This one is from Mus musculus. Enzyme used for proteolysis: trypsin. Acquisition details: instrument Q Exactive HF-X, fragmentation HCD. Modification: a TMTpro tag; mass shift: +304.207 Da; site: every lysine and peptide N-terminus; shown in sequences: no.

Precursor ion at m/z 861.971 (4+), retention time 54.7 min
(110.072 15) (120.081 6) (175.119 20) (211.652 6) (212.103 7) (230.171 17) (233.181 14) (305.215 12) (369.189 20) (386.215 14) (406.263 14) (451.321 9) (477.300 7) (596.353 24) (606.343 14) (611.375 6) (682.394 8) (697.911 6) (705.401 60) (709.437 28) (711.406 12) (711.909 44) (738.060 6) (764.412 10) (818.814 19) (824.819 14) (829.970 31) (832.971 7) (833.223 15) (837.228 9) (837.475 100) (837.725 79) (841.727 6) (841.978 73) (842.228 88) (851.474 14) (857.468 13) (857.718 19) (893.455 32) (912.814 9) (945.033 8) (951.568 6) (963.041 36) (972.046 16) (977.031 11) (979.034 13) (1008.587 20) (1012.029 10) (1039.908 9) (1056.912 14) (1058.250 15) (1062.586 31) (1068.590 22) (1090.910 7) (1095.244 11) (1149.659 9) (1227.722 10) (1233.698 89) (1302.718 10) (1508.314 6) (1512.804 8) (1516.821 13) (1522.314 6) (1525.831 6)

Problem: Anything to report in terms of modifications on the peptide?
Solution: Yes. Modification(s): phosphorylation on S15.

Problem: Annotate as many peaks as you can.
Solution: 175.119 -> y1; 386.215 -> y3; 596.353 -> y5; 709.437 -> y6; 951.568 -> y8; 1008.587 -> y9; 1233.698 -> y11; 1012.029 -> y18 2+; 851.474 -> y20 3+; 406.263 -> b1; 477.300 -> b2; 606.343 -> b3; 764.412 -> b5; 893.455 -> b6; 711.909 -> b8 2+; 945.033 -> b13 2+; 682.394 -> b14 3+; 738.060 -> b15 3+; 912.814 -> b20 3+; 1090.910 -> b25 3+; 369.189 -> y3-NH3; 1302.718 -> y12-H3PO4; 963.041 -> y18-H3PO4 2+; 1227.722 -> y20-H3PO4 2+; 837.475 -> prec-H3PO4 4+; 857.468 -> prec-H2O 4+; 857.718 -> prec-NH3 4+; 212.103 -> int(PN); 305.215 -> whole tag; 837.725 -> prec-H3PO4 4+ 13C

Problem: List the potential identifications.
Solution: TAEGTEPKPQGAIRS(ph)PQGLELPLPNR
How sure: 95%

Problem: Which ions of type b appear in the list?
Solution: b1, b2, b3, b5, b6, b8, b13, b14, b15, b20 and b25.